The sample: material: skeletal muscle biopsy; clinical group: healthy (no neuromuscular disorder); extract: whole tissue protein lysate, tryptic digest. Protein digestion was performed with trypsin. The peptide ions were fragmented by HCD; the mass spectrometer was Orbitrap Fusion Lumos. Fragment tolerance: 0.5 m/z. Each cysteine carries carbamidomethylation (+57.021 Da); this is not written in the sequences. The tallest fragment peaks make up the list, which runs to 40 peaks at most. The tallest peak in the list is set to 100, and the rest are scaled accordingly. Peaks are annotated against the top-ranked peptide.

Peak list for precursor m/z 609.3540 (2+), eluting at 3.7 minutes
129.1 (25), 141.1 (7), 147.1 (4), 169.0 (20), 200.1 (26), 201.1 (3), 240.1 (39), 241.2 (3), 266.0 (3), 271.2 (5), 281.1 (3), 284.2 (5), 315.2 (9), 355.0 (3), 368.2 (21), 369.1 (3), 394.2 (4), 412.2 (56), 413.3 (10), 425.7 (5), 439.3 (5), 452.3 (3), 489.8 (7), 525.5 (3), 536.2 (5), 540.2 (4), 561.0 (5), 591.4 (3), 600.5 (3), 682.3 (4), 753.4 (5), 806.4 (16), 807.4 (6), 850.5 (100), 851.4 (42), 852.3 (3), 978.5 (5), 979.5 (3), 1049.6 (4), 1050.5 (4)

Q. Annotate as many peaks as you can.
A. 147.1: y1 +K | 315.2: y3 +PA | 412.2: y4 +P | 540.2: y6 +GA | 682.3: y8 +AA | 753.4: y9 +A | 850.5: y10 +P | 425.7: y10++ | 978.5: y11 +K | 489.8: y11++ | 1049.6: y12 +A | 561.0: y13++ +A | 169.0: b2 +PA | 240.1: b3 +A | 368.2: b4 +K | 806.4: b10 | 129.1: y1-H2O | 200.1: y2-H2O | 394.2: y4-H2O | 141.1: a2 | 369.1: b4 isotope | 413.3: y4 isotope | 807.4: b10 isotope | 851.4: y10 isotope | 979.5: y11 isotope

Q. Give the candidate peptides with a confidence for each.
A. PAAKPAAAGAPPAK
Conf.: confident